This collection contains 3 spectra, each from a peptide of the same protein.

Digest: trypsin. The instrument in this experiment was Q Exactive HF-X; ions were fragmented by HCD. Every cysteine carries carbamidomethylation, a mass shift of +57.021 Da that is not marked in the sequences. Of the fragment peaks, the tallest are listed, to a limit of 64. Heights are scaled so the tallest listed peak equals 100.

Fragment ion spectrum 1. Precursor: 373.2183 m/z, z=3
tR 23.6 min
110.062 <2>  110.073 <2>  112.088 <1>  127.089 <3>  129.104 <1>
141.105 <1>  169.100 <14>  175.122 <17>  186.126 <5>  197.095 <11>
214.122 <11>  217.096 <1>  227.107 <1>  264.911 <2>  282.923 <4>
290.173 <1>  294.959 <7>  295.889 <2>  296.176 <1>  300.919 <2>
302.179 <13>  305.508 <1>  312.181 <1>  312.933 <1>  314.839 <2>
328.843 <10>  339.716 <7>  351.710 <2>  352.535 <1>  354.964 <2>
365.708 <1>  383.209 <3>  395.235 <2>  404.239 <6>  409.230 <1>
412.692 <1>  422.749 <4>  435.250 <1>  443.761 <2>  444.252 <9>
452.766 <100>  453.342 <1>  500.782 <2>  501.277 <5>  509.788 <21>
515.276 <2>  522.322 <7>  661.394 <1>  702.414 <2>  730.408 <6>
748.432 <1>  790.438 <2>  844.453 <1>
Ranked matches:
1. VNPERPLHR (prob. 99%)
Marked peaks: 452.766 -> y7^2, 509.788 -> y8^2, 175.122 -> y1, 302.179 -> y7^3, 214.122 -> b2, 197.095 -> b2-NH3, 444.252 -> y7-NH3^2, 339.716 -> y5^2, 522.322 -> y4, 404.239 -> y6^2, 730.408 -> PERPLH internal, 501.277 -> y8-NH3^2, 186.126 -> a2, 383.209 -> PER internal, 443.761 -> y7-H2O^2, 110.073 -> imm H, 395.235 -> y6-H2O^2, 500.782 -> y8-H2O^2, 790.438 -> y6-NH3, 227.107 -> PE internal, 112.088 -> imm R-NH3, 312.181 -> y2, 661.394 -> y5-NH3

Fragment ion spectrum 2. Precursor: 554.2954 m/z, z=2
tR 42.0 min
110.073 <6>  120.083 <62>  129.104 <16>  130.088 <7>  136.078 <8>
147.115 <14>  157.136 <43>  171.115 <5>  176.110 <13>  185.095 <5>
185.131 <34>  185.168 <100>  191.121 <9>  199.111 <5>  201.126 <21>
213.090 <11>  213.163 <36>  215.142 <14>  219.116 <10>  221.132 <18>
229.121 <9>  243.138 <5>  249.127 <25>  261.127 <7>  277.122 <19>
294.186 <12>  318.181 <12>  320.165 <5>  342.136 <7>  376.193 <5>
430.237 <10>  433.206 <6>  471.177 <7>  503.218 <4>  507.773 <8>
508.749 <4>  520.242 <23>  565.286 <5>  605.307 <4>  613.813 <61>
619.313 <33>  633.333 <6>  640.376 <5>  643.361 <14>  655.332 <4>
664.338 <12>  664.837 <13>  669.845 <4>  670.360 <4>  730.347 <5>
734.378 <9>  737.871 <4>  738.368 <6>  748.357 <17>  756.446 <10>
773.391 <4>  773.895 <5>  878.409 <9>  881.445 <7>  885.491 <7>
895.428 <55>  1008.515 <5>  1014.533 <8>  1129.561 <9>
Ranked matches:
1. VIFEVSDNGK (prob. 99%)
Marked peaks: 185.168 -> a2, 120.083 -> imm F, 895.428 -> y8, 213.163 -> b2, 619.313 -> y6, 249.127 -> FE-CO internal, 520.242 -> y5, 277.122 -> FE internal, 748.357 -> y7, 129.104 -> y1-H2O, 147.115 -> y1, 318.181 -> y3, 878.409 -> y8-NH3, 130.088 -> y1-NH3, 433.206 -> y4, 730.347 -> y7-H2O, 1008.515 -> y9, 503.218 -> y5-NH3
Another precursor seems to contribute: DLFTATNEAK [z=2] - 229.121 -> b2, 376.193 -> b3, 633.333 -> y6, 734.378 -> y7, 881.445 -> y8

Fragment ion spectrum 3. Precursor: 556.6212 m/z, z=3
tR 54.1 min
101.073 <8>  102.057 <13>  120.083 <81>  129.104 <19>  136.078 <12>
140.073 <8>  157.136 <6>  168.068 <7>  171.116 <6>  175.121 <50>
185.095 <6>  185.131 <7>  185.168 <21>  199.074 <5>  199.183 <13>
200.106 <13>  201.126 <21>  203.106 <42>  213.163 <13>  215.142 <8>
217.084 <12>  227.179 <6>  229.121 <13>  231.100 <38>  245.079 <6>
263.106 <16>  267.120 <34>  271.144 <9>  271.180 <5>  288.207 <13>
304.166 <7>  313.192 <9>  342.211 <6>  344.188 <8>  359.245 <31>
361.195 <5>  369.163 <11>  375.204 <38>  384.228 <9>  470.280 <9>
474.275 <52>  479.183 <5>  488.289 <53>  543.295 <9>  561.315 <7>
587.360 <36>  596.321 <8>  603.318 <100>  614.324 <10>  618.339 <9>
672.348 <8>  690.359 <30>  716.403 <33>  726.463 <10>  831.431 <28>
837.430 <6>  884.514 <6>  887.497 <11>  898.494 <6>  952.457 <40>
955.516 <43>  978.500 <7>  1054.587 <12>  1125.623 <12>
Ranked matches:
1. KMTLSEFDLDEALR (prob. 99%)
Marked peaks: 603.318 -> y5, 120.083 -> imm F, 488.289 -> y4, 175.121 -> y1, 952.457 -> b8, 716.403 -> y6, 359.245 -> y3, 690.359 -> b6, 831.431 -> y7, 201.126 -> LS internal, 263.106 -> FD internal, 229.121 -> DL internal, 288.207 -> y2, 102.057 -> imm E, 217.084 -> SE internal, 470.280 -> y4-H2O, 672.348 -> b6-H2O, 215.142 -> TL internal, 561.315 -> b5, 185.131 -> AL internal, 978.500 -> y8, 837.430 -> b7, 245.079 -> DE internal, 157.136 -> AL-CO internal, 361.195 -> b3, 479.183 -> SEFD internal, 199.074 -> SE-H2O internal, 271.180 -> y2-NH3

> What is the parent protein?
histidine kinase (kdpD, A0A1D2KNF9, Brochothrix thermosphacta).

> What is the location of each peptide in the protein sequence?
KMTLSEFDLDEALR (89-102), VNPERPLHR (622-630), VIFEVSDNGK (816-825).

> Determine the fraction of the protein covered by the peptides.
Covered: 33 of 895 residues = 4%.